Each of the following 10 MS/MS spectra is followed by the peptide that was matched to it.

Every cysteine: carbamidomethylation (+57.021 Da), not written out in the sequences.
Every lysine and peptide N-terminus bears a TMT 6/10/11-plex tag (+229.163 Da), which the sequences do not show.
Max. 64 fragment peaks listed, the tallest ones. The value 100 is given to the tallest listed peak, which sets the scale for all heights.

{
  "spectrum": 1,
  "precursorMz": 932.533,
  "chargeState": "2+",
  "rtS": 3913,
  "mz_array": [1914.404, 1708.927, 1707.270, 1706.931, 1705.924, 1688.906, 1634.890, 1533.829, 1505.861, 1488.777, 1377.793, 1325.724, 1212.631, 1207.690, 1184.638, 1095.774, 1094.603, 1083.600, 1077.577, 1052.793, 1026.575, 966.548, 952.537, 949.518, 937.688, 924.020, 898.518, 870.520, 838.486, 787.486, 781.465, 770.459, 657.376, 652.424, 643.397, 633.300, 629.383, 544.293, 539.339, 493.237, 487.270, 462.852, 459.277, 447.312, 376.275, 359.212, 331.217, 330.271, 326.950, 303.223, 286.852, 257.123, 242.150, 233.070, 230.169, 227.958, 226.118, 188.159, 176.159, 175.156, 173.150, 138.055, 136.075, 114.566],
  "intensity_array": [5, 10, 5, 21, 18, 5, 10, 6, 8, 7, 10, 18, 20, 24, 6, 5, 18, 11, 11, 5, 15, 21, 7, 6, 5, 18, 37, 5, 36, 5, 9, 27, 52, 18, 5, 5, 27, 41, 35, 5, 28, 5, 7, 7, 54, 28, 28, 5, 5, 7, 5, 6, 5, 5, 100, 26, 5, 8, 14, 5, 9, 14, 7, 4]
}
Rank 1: EQGILQQGELYK
Estimated confidence: near certain, 99%
Peaks accounted for: 136.075 imm(Y), 230.169 intact tag, 242.150 internal LQ, 257.123 internal QQ, 331.217 a1, 359.212 b1, 376.275 y1, 459.277 a2, 487.270 b2, 539.339 y2, 544.293 b3, 629.383 a4, 652.424 y3, 657.376 b4, 770.459 b5, 781.465 y4, 838.486 y5, 870.520 a6, 898.518 b6, 924.020 prec-17^2+, 949.518 y6-17, 966.548 y6, 1026.575 b7, 1077.577 y7-17, 1083.600 b8, 1094.603 y7, 1207.690 y8, 1212.631 b9, 1325.724 b10, 1377.793 y10, 1488.777 b11, 1505.861 y11

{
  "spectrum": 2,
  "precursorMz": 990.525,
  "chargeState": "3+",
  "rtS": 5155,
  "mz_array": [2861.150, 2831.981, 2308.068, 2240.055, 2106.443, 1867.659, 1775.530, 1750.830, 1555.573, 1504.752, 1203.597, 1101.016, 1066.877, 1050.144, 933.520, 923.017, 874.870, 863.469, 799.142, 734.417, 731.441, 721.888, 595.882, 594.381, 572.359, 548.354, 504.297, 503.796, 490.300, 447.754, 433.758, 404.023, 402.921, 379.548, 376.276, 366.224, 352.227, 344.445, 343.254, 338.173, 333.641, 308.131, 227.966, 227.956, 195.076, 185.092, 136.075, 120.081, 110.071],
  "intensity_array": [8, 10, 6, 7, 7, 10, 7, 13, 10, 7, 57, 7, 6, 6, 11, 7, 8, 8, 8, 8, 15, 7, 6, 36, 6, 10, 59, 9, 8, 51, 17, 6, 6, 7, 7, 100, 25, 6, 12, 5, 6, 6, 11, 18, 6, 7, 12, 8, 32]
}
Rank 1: LPPGHYLIVPSTFDPNEEGEFIIR
Estimated confidence: very likely, 90%
Peaks accounted for: 110.071 imm(H), 120.081 imm(F), 136.075 imm(Y), 185.092 internal PS, 343.254 b1, 366.224 b5^2+, 447.754 b6^2+, 504.297 b7^2+, 548.354 y4, 594.381 b4, 731.441 b5, 734.417 y6, 863.469 y7, 1203.597 y10, 1750.830 y15

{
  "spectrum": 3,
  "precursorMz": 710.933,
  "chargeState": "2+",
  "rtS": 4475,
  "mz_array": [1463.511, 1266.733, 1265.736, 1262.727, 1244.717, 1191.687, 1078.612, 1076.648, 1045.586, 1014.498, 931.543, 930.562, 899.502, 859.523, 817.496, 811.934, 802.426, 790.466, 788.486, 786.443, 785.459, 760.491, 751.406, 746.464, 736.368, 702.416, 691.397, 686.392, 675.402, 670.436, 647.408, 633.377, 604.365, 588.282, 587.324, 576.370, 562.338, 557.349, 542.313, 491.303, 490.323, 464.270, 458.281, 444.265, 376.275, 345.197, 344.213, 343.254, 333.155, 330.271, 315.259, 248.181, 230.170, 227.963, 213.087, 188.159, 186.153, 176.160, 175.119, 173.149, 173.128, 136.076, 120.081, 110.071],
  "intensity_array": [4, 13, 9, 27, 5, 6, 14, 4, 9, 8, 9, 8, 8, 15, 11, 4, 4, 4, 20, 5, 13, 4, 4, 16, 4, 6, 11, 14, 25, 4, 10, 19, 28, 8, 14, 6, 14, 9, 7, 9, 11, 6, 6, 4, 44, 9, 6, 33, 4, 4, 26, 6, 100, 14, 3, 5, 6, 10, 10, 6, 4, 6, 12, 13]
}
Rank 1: LFNALAADK
Estimated confidence: near certain, 99%
Peaks accounted for: 120.081 imm(F), 230.170 intact tag, 315.259 a1, 333.155 internal FNA, 343.254 b1, 376.275 y1, 490.323 b2, 491.303 y2, 562.338 y3, 576.370 a3, 604.365 b3, 633.377 y4, 647.408 a4, 675.402 b4, 702.416 prec-17^2+, 746.464 y5, 760.491 a5, 788.486 b5, 817.496 y6, 859.523 b6, 930.562 b7, 931.543 y7, 1045.586 b8, 1078.612 y8

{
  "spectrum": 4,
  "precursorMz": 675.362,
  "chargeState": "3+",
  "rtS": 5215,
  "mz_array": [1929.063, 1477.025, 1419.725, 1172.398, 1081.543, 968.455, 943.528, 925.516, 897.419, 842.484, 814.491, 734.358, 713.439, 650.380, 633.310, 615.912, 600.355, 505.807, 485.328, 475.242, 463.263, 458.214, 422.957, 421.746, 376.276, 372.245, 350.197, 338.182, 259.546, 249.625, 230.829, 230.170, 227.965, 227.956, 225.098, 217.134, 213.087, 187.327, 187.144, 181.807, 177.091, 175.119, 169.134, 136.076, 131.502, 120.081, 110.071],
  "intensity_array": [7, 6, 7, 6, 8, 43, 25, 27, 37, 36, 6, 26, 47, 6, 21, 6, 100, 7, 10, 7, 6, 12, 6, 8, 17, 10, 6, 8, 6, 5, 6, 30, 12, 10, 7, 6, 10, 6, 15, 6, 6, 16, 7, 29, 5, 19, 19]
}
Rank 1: AALDLETLAYTASHYR
Estimated confidence: near certain, 99%
Peaks accounted for: 110.071 imm(H), 136.076 imm(Y), 175.119 y1, 225.098 internal SH, 230.170 intact tag, 338.182 y2, 372.245 b2, 458.214 y3-17, 475.242 y3, 485.328 b3, 600.355 b4, 633.310 y5, 713.439 b5, 734.358 y6, 814.491 a6, 842.484 b6, 897.419 y7, 925.516 b7-18, 943.528 b7, 968.455 y8, 1081.543 y9

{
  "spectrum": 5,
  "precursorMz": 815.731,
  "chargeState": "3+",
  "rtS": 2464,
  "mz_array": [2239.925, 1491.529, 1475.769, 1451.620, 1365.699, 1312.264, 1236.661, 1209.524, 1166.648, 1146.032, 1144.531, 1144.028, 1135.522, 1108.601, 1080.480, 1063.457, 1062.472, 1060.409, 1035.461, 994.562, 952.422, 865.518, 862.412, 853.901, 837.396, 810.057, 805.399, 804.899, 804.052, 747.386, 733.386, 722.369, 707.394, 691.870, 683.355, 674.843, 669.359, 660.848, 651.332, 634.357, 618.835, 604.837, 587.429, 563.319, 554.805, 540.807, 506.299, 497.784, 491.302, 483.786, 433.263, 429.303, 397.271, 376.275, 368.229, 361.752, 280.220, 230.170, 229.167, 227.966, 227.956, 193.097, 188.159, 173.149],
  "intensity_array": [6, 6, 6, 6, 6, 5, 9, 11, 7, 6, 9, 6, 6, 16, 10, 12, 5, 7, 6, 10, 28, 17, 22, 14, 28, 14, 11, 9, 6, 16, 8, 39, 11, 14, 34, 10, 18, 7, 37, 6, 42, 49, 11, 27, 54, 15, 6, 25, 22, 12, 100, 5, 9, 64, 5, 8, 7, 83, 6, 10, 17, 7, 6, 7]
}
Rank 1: KYDENQEQDDACDK
Estimated confidence: near certain, 99%
Peaks accounted for: 230.170 intact tag, 376.275 y1, 433.263 b3^2+, 491.302 y2, 497.784 b4^2+, 554.805 b5^2+, 587.429 b1, 618.835 b6^2+, 651.332 y3, 674.843 b7-17^2+, 683.355 b7^2+, 722.369 y4, 747.386 b8^2+, 804.899 b9^2+, 805.399 b9^2+ 13C, 810.057 prec-17^3+, 837.396 y5, 853.901 b10-17^2+, 862.412 b10^2+, 865.518 b3, 952.422 y6, 994.562 b4, 1035.461 b13^2+, 1062.472 y7-18, 1063.457 y7-17, 1080.480 y7, 1108.601 b5, 1209.524 y8, 1236.661 b6, 1365.699 b7, 1451.620 y10

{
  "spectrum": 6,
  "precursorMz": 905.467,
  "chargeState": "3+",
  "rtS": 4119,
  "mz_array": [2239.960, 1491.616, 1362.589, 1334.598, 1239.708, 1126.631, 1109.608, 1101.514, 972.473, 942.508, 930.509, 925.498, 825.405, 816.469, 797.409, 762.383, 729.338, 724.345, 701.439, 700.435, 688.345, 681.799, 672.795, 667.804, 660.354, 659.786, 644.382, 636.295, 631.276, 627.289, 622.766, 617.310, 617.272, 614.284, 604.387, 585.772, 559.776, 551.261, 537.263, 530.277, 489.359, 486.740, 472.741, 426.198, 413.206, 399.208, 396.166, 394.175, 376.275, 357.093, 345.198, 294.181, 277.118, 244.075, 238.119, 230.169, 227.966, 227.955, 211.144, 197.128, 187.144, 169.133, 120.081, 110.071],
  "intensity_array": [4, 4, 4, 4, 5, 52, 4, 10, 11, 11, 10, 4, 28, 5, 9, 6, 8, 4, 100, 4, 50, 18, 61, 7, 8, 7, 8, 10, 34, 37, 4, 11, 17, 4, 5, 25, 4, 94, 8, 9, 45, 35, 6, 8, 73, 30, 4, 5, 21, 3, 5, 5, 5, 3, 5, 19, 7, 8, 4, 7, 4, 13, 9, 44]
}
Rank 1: DGQSAHFECTLIPVNDPDLK
Estimated confidence: near certain, 99%
Peaks accounted for: 110.071 imm(H), 120.081 imm(F), 169.133 internal PV-28, 197.128 internal PV, 211.144 internal IP, 230.169 intact tag, 277.118 internal FE, 294.181 y3-17^2+, 345.198 b1, 376.275 y1, 413.206 b6^2+, 426.198 internal PVND, 486.740 b7^2+, 489.359 y2, 530.277 b3, 551.261 b8^2+, 604.387 y3, 617.310 b4, 622.766 b9-17^2+, 631.276 b9^2+, 660.354 a5, 672.795 b10-18^2+, 681.799 b10^2+, 688.345 b5, 701.439 y4, 729.338 b11-18^2+, 797.409 a6, 816.469 y5, 825.405 b6, 930.509 y6, 972.473 b7, 1101.514 b8, 1109.608 y8-17, 1126.631 y8, 1239.708 y9, 1334.598 a10, 1362.589 b10

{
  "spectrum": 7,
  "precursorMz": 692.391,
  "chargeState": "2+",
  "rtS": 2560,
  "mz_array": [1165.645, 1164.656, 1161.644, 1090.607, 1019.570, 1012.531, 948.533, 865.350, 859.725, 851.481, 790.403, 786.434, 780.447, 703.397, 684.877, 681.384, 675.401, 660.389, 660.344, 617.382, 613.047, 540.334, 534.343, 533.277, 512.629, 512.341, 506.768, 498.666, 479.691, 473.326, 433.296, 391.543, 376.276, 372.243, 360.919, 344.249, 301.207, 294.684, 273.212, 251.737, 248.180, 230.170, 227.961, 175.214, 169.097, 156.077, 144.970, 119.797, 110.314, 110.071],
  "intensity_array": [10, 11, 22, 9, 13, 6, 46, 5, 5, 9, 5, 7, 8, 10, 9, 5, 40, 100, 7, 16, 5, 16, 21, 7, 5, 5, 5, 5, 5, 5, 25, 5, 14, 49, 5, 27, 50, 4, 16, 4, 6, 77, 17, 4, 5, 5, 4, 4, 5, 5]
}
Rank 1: AAPAYM[Oxidation]TGK
Estimated confidence: near certain, 99%
Peaks accounted for: 230.170 intact tag, 273.212 a1, 301.207 b1, 344.249 a2, 372.243 b2, 376.276 y1, 433.296 y2, 506.768 y7^2+, 512.341 a4, 533.277 y8-18^2+, 534.343 y3, 540.334 b4, 617.382 y4-64, 660.389 prec-64^2+, 675.401 a5, 681.384 y4, 703.397 b5, 780.447 y5-64, 786.434 b6-64, 851.481 y6-64, 948.533 y7-64, 1012.531 y7, 1019.570 y8-64

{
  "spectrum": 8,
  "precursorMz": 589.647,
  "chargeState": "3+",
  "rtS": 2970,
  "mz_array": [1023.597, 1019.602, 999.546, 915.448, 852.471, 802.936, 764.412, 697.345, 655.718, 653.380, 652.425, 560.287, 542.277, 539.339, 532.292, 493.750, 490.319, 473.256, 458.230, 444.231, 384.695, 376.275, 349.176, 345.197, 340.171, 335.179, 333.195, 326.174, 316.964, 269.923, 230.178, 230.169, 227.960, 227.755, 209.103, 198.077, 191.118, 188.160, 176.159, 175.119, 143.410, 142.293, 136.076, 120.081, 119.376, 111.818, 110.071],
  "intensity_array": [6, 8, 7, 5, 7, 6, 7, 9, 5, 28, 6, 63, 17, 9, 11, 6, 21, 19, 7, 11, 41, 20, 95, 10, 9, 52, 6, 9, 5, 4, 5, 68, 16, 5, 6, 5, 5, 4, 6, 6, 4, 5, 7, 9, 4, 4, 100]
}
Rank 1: DGASHAFAQYNK
Estimated confidence: near certain, 99%
Peaks accounted for: 110.071 imm(H), 120.081 imm(F), 136.076 imm(Y), 209.103 internal HA, 230.169 intact tag, 340.171 b5-18^2+, 345.197 b1, 349.176 b5^2+, 376.275 y1, 384.695 b6^2+, 458.230 b7^2+, 473.256 b3, 490.319 y2, 493.750 b8^2+, 532.292 a4, 542.277 b4-18, 560.287 b4, 653.380 y3, 697.345 b5, 764.412 y4-17, 852.471 y5, 915.448 b7, 999.546 y6

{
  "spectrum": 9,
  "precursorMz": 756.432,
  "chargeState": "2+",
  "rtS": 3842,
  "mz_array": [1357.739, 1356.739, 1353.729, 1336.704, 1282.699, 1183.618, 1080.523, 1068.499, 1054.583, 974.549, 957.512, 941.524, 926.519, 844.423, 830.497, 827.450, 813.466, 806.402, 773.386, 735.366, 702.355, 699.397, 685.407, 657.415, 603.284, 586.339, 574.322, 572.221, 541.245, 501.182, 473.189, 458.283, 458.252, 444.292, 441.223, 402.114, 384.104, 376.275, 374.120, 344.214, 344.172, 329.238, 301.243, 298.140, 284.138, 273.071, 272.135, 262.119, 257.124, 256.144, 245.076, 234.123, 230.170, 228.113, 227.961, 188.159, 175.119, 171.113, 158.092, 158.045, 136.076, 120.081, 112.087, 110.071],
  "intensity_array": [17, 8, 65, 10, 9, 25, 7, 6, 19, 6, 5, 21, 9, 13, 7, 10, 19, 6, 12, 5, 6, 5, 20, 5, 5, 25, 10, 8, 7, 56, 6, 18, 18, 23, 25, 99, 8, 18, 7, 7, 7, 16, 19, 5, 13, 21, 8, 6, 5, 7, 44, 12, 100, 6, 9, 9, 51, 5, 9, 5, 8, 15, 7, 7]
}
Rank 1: VEQVQQLPWR
Estimated confidence: near certain, 99%
Peaks accounted for: 112.087 imm(R-17), 158.092 y1-17, 175.119 y1, 230.170 intact tag, 301.243 a1, 329.238 b1, 344.172 y2-17, 441.223 y3-17, 458.252 y3, 458.283 b2, 586.339 b3, 657.415 a4, 685.407 b4, 699.397 y5, 813.466 b5, 827.450 y6, 926.519 y7, 941.524 b6, 1054.583 y8, 1183.618 y9

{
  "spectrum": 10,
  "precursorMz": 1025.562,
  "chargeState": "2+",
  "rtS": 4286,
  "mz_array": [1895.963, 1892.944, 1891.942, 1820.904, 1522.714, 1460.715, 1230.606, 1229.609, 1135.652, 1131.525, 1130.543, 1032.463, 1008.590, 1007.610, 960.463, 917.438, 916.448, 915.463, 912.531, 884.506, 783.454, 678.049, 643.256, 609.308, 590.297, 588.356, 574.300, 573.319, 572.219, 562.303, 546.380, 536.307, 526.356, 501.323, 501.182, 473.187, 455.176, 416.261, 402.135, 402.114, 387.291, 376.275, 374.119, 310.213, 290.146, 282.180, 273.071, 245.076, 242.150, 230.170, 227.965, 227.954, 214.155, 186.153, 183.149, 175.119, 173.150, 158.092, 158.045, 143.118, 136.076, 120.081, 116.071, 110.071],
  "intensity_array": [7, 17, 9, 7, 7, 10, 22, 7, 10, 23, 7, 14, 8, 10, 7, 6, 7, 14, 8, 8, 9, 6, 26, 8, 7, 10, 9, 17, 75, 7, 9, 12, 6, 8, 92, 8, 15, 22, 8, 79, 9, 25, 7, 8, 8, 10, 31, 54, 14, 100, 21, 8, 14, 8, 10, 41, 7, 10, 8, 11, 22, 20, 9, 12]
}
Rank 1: SLASPDDPYDTIIGK
Estimated confidence: very likely, 90%
Peaks accounted for: 136.076 imm(Y), 230.170 intact tag, 376.275 y1, 501.323 b3, 546.380 y3, 588.356 b4, 915.463 b7, 1135.652 y8

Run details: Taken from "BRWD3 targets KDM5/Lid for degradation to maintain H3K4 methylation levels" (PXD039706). Organism(s): Drosophila melanogaster. Experimental condition: material: embryos; time: 18-24 h after egg laying; extract: anti-HA immunoprecipitation; mixed conditions: BRWD3-HA IP and Oregon-R control IP, 3 replicates each. The peptides come from proteins digested with trypsin. Instrument: Orbitrap Fusion; fragmentation: HCD.